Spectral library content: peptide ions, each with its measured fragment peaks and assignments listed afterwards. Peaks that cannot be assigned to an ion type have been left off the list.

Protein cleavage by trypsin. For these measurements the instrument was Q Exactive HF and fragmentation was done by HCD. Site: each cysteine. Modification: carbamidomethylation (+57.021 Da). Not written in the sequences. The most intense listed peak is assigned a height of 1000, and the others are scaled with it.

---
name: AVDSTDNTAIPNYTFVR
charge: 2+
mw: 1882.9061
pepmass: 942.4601
ions:
  143.117: 26  # a2
  171.112: 21  # b2
  175.119: 48  # y1
  203.065: 23  # DS internal
  286.140: 48  # b3
  419.140: 13  # DSTD internal
  421.257: 21  # y3
  456.211: 16  # b5-H2O
  474.218: 12  # b5
  522.302: 46  # y4
  589.249: 21  # b6
  804.333: 24  # b8
  857.353: 47  # b9-H2O
  875.369: 49  # b9
  896.462: 1000  # y7
  970.449: 13  # b10-H2O
  971.430: 54  # b10-NH3
  988.464: 23  # b10
  1009.542: 142  # y8
  1080.583: 166  # y9
  1181.629: 59  # y10
  1295.669: 50  # y11
  1410.687: 71  # y12
  1511.732: 20  # y13
Estimated confidence: almost certain, 99%

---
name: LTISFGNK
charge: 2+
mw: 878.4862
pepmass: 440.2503
ions:
  120.081: 665  # Imm-F
  129.102: 579  # y1-H2O
  130.087: 118  # y1-NH3
  147.113: 134  # y1
  187.144: 780  # a2
  197.129: 132  # b2-H2O
  215.139: 457  # b2
  318.178: 127  # y3
  465.244: 156  # y4
  552.281: 776  # y5
  665.361: 1000  # y6
  766.413: 464  # y7
Estimated confidence: almost certain, 99%

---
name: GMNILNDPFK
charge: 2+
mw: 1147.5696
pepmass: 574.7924
ions:
  120.081: 92  # Imm-F
  129.102: 27  # y1-H2O
  130.087: 25  # y1-NH3
  147.113: 101  # y1
  161.074: 497  # a2
  189.069: 370  # b2
  200.139: 451  # NI-CO internal
  217.134: 35  # PF-CO internal
  228.135: 139  # NI internal
  245.128: 83  # PF internal
  246.091: 24  # MN internal
  275.115: 25  # a3
  294.182: 83  # y2
  303.112: 626  # b3
  341.221: 25  # NIL internal
  343.164: 31  # LND internal
  388.200: 148  # a4
  391.233: 795  # y3
  416.195: 107  # b4
  506.265: 174  # y4
  620.306: 410  # y5
  733.388: 1000  # y6
  846.474: 231  # y7
  943.494: 41  # y8-NH3
  960.513: 365  # y8
Estimated confidence: almost certain, 99%

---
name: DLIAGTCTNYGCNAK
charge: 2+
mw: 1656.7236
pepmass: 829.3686
ions:
  129.102: 35  # y1-H2O
  130.086: 23  # y1-NH3
  147.112: 71  # y1
  185.128: 30  # IA internal
  201.123: 500  # a2
  218.149: 27  # y2
  229.118: 1000  # b2
  314.209: 29  # a3
  315.166: 24  # y3-NH3
  332.194: 59  # y3
  342.202: 652  # b3
  413.241: 118  # b4
  470.262: 23  # b5
  492.222: 74  # y4
  544.225: 23  # y9²⁺
  549.245: 346  # y5
  553.307: 26  # b6-H2O
  571.310: 32  # b6
  614.249: 59  # y11-H2O²⁺
  649.767: 70  # y12-H2O²⁺
  658.770: 83  # y12²⁺
  706.312: 28  # y13-H2O²⁺
  706.804: 19  # y13-NH3²⁺
  712.309: 141  # y6
  715.307: 35  # y13²⁺
  820.356: 37  # p-H2O²⁺
  826.350: 154  # y7
  927.402: 169  # y8
  1087.425: 267  # y9
  1188.479: 172  # y10
  1227.479: 109  # y11-H2O
  1245.498: 639  # y11
  1298.525: 102  # y12-H2O
  1299.505: 63  # y12-NH3
  1316.538: 553  # y12
  1429.627: 25  # y13
Estimated confidence: almost certain, 99%